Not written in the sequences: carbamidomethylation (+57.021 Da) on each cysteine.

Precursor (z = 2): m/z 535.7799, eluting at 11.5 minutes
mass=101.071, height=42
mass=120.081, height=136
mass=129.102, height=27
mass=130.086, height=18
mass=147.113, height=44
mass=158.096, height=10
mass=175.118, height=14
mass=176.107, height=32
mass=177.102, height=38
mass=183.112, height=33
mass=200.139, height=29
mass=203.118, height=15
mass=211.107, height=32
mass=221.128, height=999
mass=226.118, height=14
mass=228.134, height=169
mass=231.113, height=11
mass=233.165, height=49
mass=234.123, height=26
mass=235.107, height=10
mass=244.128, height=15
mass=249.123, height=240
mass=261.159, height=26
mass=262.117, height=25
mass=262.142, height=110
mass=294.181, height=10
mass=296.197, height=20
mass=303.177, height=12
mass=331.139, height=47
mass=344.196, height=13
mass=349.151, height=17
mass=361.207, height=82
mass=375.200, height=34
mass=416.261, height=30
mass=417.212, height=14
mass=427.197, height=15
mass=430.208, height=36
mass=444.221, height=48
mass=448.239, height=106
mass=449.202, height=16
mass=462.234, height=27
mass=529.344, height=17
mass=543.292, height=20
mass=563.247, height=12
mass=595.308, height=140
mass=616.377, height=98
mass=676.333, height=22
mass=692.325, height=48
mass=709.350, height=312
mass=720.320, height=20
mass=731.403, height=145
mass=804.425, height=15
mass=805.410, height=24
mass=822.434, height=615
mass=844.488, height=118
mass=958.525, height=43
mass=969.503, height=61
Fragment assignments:
147.113: y1
262.142: y2
361.207: y3
448.239: y4
595.308: y5
709.350: y6
822.434: y7
969.503: y8
249.123: b2
129.102: y1-H2O
130.086: y1-NH3
244.128: y2-H2O
692.325: y6-NH3
804.425: y7-H2O
805.410: y7-NH3
231.113: b2-H2O
344.196: b3-H2O
221.128: a2
200.139: internal-LN-CO
228.134: internal-LN
233.165: internal-FL-CO
234.123: internal-NF-CO
235.107: internal-FS
261.159: internal-FL
262.117: internal-NF
331.139: internal-NFS-H2O
349.151: internal-NFS
375.200: internal-FLN
449.202: internal-FSVD
462.234: internal-LNFS
120.081: imm(F)
Best hit: TFLNFSVDK [0.99]
Modifications: none; Error: +0.8 ppm; Backbone bonds with an ion: 8 of 8; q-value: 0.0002

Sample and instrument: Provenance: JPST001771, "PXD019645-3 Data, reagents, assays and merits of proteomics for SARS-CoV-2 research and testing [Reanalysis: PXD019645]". The sample: material: cells. The protease here was trypsin. Which instrument? Orbitrap Fusion Lumos.